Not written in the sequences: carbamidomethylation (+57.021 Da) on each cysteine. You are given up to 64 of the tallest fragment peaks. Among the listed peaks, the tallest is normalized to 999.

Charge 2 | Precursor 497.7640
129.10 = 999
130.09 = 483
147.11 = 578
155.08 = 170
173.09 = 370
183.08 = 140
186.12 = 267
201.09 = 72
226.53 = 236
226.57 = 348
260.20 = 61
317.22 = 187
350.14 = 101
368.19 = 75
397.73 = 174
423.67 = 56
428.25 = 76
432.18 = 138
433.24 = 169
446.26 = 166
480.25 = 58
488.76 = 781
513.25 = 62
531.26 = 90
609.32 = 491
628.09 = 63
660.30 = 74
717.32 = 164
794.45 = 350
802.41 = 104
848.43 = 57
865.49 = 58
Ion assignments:
129.10,y1-H2O
130.09,y1-NH3
147.11,y1
173.09,a2
183.08,b2-H2O
186.12,internal GK
201.09,b2
260.20,y2
317.22,y3
350.14,internal YEG
368.19,b4-H2O
397.73,y7²⁺
428.25,y4-H2O
433.24,y8²⁺
446.26,y4
488.76,parent-H2O²⁺
531.26,b5-H2O
609.32,y5
660.30,b6-H2O
717.32,b7-H2O
794.45,y7
848.43,b8
865.49,y8
Shortlist:
1) EAGKYEGLK - firm, 99%
Molecular formula: C44H71N11O15
Precursor mass error: +0.3 ppm
Matched intensity: 83%
Bond coverage: 7 of 8
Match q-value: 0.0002
Source protein: Isoleucine--tRNA ligase (ileS, A0A1M7TER0)
Position in protein: 351-359
Species: Fervidobacterium gondwanense
Precursor neutral mass: 993.513 Da

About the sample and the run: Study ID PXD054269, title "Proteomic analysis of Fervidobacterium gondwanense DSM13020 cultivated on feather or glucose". Source organism: Fervidobacterium gondwanense DSM 13020. Sample conditions: strain: DSM 13020; genome: CP126501. Digestion: trypsin. MS/MS acquired on Orbitrap Exploris 480.